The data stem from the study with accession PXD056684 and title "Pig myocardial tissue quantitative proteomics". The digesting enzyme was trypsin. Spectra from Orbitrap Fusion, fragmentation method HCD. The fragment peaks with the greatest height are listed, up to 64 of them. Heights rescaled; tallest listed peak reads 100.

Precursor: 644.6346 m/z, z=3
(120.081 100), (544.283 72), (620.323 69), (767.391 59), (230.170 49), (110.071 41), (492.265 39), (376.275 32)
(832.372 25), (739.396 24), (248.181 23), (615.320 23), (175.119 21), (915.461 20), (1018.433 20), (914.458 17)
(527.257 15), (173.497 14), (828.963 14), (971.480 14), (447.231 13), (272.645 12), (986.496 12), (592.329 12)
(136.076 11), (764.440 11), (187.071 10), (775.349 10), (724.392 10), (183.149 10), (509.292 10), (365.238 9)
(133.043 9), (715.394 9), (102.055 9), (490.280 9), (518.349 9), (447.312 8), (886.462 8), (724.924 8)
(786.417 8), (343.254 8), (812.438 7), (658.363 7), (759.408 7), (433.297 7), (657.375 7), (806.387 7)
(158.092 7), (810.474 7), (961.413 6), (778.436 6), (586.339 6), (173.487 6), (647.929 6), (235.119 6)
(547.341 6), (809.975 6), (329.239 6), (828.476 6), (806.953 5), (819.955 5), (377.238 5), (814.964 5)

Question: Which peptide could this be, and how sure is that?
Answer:
#1 (tmt)-FDQFFGEGC(cam)APGSQR (99%)

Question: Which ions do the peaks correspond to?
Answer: 120.081 [immonium F], 544.283 [y5+], 620.323 [b3+], 767.391 [b4+], 230.170 [whole tag], 492.265 [b2+], 832.372 [y8+], 739.396 [a4+], 615.320 [y6+], 175.119 [y1+], 1018.433 [y10+], 914.458 [b5+], 527.257 [y5-NH3+], 971.480 [b6+], 447.231 [y4+], 272.645 [y5++], 592.329 [a3+], 187.071 [internal GE], 775.349 [y7+], 133.043 [immonium C(cam)], 102.055 [immonium E], 886.462 [a5+], 158.092 [y1-NH3+], 961.413 [y9+], 377.238 [b1+]

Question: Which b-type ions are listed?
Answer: b1, b2, b3, b4, b5 and b6.

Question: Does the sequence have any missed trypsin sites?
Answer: The peptide contains none.